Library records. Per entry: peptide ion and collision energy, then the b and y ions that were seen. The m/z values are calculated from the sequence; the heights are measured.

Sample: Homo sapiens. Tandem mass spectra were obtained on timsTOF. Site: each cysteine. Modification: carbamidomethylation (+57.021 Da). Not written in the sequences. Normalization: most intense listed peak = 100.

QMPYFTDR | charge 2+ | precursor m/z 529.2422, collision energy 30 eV
<peak mz="260.106" i="36"/> b2
<peak mz="391.194" i="11"/> y3
<peak mz="520.222" i="25"/> b4
<peak mz="538.262" i="100"/> y4
<peak mz="667.291" i="12"/> b5
<peak mz="701.325" i="27"/> y5
<peak mz="798.378" i="97"/> y6
<peak mz="929.419" i="14"/> y7

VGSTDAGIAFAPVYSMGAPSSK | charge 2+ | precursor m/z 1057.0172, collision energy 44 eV
<peak mz="244.129" i="56"/> b3
<peak mz="418.230" i="100"/> y4
<peak mz="460.204" i="59"/> b5
<peak mz="489.267" i="66"/> y5
<peak mz="531.241" i="53"/> b6
<peak mz="546.288" i="33"/> y6
<peak mz="588.262" i="56"/> b7
<peak mz="677.329" i="28"/> y7
<peak mz="701.346" i="41"/> b8
<peak mz="764.361" i="58"/> y8
<peak mz="772.384" i="22"/> b9
<peak mz="919.452" i="28"/> b10
<peak mz="990.489" i="32"/> b11
<peak mz="1123.545" i="60"/> y11
<peak mz="1194.582" i="38"/> y12
<peak mz="1341.651" i="52"/> y13
<peak mz="1412.688" i="34"/> y14
<peak mz="1695.805" i="37"/> b18

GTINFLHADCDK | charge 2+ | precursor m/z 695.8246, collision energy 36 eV
<peak mz="262.140" i="18"/> y2
<peak mz="272.160" i="36"/> b3
<peak mz="386.203" i="26"/> b4
<peak mz="422.170" i="23"/> y3
<peak mz="533.272" i="32"/> b5
<peak mz="537.197" i="51"/> y4
<peak mz="608.234" i="49"/> y5
<peak mz="646.356" i="13"/> b6
<peak mz="745.293" i="100"/> y6
<peak mz="783.415" i="13"/> b7
<peak mz="854.452" i="10"/> b8
<peak mz="858.377" i="54"/> y7
<peak mz="969.479" i="22"/> b9
<peak mz="1005.446" i="31"/> y8
<peak mz="1119.489" i="31"/> y9
<peak mz="1129.510" i="13"/> b10
<peak mz="1232.573" i="6"/> y10
<peak mz="1244.536" i="19"/> b11

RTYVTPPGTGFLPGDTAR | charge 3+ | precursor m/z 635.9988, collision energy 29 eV
<peak mz="308.656" i="53"/> y6(2+)
<peak mz="347.204" i="20"/> y3
<peak mz="421.219" i="60"/> b3
<peak mz="462.231" i="38"/> y4
<peak mz="467.243" i="44"/> y9(2+)
<peak mz="519.252" i="34"/> y5
<peak mz="520.288" i="21"/> b4
<peak mz="589.304" i="82"/> b11(2+)
<peak mz="616.305" i="100"/> y6
<peak mz="621.336" i="44"/> b5
<peak mz="643.330" i="62"/> y13(2+)
<peak mz="645.846" i="75"/> b12(2+)
<peak mz="694.372" i="36"/> b13(2+)
<peak mz="718.388" i="17"/> b6
<peak mz="729.389" i="19"/> y7
<peak mz="743.388" i="25"/> y15(2+)
<peak mz="866.439" i="24"/> b17(2+)
<peak mz="872.462" i="19"/> b8
<peak mz="876.457" i="30"/> y8
<peak mz="933.479" i="25"/> y9
<peak mz="973.510" i="12"/> b9
<peak mz="1030.532" i="33"/> b10
<peak mz="1034.526" i="25"/> y10
<peak mz="1091.548" i="13"/> y11
<peak mz="1177.600" i="39"/> b11
<peak mz="1188.601" i="24"/> y12
<peak mz="1290.684" i="19"/> b12

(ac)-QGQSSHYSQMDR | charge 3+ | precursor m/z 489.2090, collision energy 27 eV
<peak mz="275.126" i="47"/> y4(2+)
<peak mz="318.642" i="100"/> y5(2+)
<peak mz="468.703" i="83"/> y7(2+)
<peak mz="512.219" i="62"/> y8(2+)
<peak mz="530.221" i="31"/> b5
<peak mz="619.765" i="77"/> y10(2+)
<peak mz="636.277" i="55"/> y5
<peak mz="667.279" i="25"/> b6
<peak mz="799.340" i="68"/> y6
<peak mz="830.343" i="27"/> b7
<peak mz="936.399" i="36"/> y7

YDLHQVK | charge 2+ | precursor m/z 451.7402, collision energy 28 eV
<peak mz="246.181" i="26"/> y2
<peak mz="279.098" i="42"/> b2
<peak mz="374.240" i="66"/> y3
<peak mz="511.299" i="56"/> y4
<peak mz="529.241" i="55"/> b4
<peak mz="624.383" i="100"/> y5
<peak mz="657.299" i="24"/> b5
<peak mz="739.410" i="93"/> y6
<peak mz="756.367" i="33"/> b6

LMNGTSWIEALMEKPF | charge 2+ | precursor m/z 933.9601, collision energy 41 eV
<peak mz="263.139" i="97"/> y2
<peak mz="359.175" i="58"/> b3
<peak mz="391.234" i="74"/> y3
<peak mz="604.276" i="26"/> b6
<peak mz="651.317" i="98"/> y5
<peak mz="764.401" i="63"/> y6
<peak mz="835.438" i="100"/> y7
<peak mz="964.481" i="31"/> y8
<peak mz="1077.565" i="67"/> y9
<peak mz="1103.519" i="66"/> b10
<peak mz="1263.644" i="50"/> y10
<peak mz="1350.676" i="61"/> y11
<peak mz="1451.724" i="25"/> y12

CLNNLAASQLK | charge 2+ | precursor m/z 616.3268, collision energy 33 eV
<peak mz="274.122" i="16"/> b2
<peak mz="388.165" i="14"/> b3
<peak mz="388.255" i="29"/> y3
<peak mz="475.287" i="24"/> y4
<peak mz="502.208" i="54"/> b4
<peak mz="546.325" i="28"/> y5
<peak mz="615.292" i="13"/> b5
<peak mz="617.362" i="67"/> y6
<peak mz="686.329" i="19"/> b6
<peak mz="730.446" i="22"/> y7
<peak mz="844.489" i="46"/> y8
<peak mz="958.532" i="100"/> y9
<peak mz="1071.616" i="13"/> y10
<peak mz="1085.541" i="16"/> b10

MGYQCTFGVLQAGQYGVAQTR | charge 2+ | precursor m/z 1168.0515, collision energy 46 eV
<peak mz="475.262" i="100"/> y4
<peak mz="631.352" i="42"/> y6
<peak mz="640.222" i="96"/> b5
<peak mz="741.269" i="62"/> b6
<peak mz="888.338" i="47"/> b7
<peak mz="979.496" i="92"/> y9
<peak mz="1044.428" i="35"/> b9
<peak mz="1050.533" i="35"/> y10
<peak mz="1178.591" i="31"/> y11
<peak mz="1291.675" i="29"/> y12
<peak mz="1447.765" i="59"/> y14